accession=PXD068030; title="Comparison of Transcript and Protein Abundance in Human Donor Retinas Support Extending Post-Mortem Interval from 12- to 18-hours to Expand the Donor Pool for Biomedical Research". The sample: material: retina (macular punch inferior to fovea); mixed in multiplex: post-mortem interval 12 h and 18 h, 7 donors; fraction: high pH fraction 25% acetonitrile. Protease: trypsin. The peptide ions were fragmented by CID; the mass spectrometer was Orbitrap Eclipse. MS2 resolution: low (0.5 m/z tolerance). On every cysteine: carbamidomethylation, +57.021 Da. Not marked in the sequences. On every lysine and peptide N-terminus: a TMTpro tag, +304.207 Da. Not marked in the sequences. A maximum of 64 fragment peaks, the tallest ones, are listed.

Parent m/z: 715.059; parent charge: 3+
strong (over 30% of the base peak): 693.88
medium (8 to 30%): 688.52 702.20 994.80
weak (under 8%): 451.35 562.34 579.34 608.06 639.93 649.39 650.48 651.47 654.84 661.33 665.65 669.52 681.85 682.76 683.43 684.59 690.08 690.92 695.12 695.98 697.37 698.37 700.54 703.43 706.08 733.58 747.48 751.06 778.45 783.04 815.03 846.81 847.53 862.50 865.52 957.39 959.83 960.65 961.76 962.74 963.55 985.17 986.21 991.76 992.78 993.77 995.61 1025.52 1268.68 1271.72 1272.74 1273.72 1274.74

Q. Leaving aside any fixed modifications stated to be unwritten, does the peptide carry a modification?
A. Yes: oxidation on M1.

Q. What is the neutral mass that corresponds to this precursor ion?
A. 2142.155 Da, i.e. (m/z − 1.00728) × 3.

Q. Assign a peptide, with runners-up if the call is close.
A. M(+15.99)RPGVACSVSQAQK
Reliability: 0.98

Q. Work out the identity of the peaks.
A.
y1 451.35
y2 579.34
y3 650.48
y5 865.52
b9^2+ 639.93
b10^2+ 683.43
b11^2+ 747.48
b12^2+ 783.04
b3-NH3 688.52
y3 isotope 651.47

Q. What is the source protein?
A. Large ribosomal subunit protein uL6 (RPL9, P32969), residues 128 to 141.